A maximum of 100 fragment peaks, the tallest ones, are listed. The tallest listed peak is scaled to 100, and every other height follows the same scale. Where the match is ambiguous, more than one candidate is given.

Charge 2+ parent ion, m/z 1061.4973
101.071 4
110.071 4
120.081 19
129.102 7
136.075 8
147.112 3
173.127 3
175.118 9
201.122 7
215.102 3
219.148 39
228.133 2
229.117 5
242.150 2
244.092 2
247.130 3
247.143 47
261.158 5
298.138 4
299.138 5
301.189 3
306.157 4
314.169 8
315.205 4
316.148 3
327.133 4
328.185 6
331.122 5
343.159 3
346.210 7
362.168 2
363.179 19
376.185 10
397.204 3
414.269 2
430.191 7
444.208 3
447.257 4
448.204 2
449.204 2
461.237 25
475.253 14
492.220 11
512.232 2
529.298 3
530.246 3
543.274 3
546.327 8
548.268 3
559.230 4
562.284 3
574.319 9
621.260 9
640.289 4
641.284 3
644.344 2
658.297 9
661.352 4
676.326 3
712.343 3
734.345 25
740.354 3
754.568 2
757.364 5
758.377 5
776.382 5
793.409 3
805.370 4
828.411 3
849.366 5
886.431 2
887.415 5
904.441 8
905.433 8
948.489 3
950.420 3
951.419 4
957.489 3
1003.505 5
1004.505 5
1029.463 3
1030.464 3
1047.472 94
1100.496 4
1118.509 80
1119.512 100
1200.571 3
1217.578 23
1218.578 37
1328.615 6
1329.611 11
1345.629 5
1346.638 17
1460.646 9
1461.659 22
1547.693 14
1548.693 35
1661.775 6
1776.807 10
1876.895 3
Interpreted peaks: imm(F) = 120.081; internal LS-CO = 173.127; y1 = 175.118; internal LS = 201.122; internal VD = 215.102; a2 = 219.148; internal DL = 229.117; b2 = 247.143; internal DLS-H2O = 298.138; y2 = 306.157; internal VVD = 314.169; internal DLS = 316.148; internal VDL = 328.185; b3 = 346.210; y3 = 363.179; internal Q[Deamidated]VAP = 397.204; b4 = 461.237; y4 = 492.220; a5 = 546.327; b5 = 574.319; y5 = 621.260; b6 = 661.352; y6 = 734.345; b7-H2O = 758.377; b7 = 776.382; y7 = 849.366; b8-H2O = 887.415; b8 = 905.433; y8 = 950.420; y9-H2O = 1029.463; y9-H2O 13C = 1030.464; y9 = 1047.472; y10-H2O = 1100.496; y10 = 1118.509; y10 13C = 1119.512; y11 = 1217.578; y12-H2O = 1328.615; y12-NH3 = 1329.611; y12 = 1346.638; y13 = 1461.659; y14 = 1548.693; y15 = 1661.775; y16 = 1776.807
Best hit: FVVDLSDQ[Deamidated]VAPTDIEEGMR
Posterior probability: 75%
Other candidates: FVVDLSDQVAPTDIEEGMR picked at isotope +1 (prob. 15%)
Deamidation and a 13C precursor both add about 1 Da.
Species: Homo sapiens

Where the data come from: The sample comes from Homo sapiens. Recorded for this sample: strain: HEK293T; material: cells, streptavidin pull-down of biotinylated proteins; treatment: biotin; dose: 500 µM biotin; time: 3 h biotin labelling; medium: DMEM with 10% fetal bovine serum. The proteins underwent trypsin digestion. Run on LTQ Orbitrap Velos, fragmented with HCD.